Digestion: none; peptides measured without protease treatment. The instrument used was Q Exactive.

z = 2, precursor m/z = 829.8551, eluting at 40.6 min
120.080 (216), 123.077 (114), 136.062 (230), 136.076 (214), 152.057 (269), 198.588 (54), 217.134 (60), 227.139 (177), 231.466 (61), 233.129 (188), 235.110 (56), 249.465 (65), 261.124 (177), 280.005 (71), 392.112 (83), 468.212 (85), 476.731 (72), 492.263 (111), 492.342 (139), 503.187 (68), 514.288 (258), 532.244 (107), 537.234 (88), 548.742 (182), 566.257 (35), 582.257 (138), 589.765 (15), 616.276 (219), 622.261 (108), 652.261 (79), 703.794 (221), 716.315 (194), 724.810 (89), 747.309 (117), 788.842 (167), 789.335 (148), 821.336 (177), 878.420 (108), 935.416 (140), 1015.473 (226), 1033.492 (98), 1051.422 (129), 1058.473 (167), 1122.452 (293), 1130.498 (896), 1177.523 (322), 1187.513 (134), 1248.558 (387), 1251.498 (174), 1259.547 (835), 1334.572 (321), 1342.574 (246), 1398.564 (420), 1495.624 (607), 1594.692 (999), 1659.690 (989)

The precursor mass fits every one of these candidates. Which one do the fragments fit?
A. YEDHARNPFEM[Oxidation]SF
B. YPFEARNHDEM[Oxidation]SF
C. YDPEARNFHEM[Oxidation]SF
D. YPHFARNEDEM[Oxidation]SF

Answer: B
The counts of b and y ions that match are 5 for A, 13 for B, 5 for C and 9 for D.

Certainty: very high
Fragment matches: 1130.50 b9 | 1259.55 b10 | 1495.62 y12 | 1398.56 y11 | 1334.57 y11-CH4SO | 1122.45 y9 | 1342.57 b11-CH4SO | 1015.47 b8 | 703.79 b11²⁺ | 120.08 imm F | 136.08 imm Y | 233.13 a2 | 821.34 prec-NH3²⁺ | 261.12 b2 | 1251.50 y10 | 1187.51 y10-CH4SO | 1051.42 y8 | 747.31 b12²⁺ | 878.42 b7 | 537.23 b4 | 392.11 internal-DEM[Oxidation] | 235.11 y2-H2O